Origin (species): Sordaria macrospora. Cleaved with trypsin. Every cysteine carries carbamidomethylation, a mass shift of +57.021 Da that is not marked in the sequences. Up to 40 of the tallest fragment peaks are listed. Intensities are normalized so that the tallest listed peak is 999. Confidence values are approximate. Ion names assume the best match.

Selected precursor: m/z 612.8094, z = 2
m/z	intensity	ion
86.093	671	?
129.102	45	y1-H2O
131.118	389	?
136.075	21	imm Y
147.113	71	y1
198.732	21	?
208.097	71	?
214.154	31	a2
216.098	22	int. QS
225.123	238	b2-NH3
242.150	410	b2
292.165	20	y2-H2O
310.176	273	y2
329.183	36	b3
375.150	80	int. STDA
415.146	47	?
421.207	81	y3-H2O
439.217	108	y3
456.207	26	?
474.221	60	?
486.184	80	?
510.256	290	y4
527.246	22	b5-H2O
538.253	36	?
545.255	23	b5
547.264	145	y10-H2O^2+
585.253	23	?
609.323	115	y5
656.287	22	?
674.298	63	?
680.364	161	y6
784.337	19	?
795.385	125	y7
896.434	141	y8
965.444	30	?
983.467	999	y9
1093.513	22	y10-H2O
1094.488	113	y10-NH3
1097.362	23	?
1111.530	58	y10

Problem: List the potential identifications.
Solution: IQSTDAVAEYK (confident, 99%)

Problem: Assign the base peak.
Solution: Ion y9 is the peak at m/z 983.467: the last 9 residues (STDAVAEYK), charge 1+.

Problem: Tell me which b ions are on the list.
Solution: b2, b3 and b5.

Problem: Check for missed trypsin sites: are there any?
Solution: Missed sites: 0.

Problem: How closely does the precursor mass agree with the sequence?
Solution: Calculated m/z: 612.8090; error: +0.7 ppm.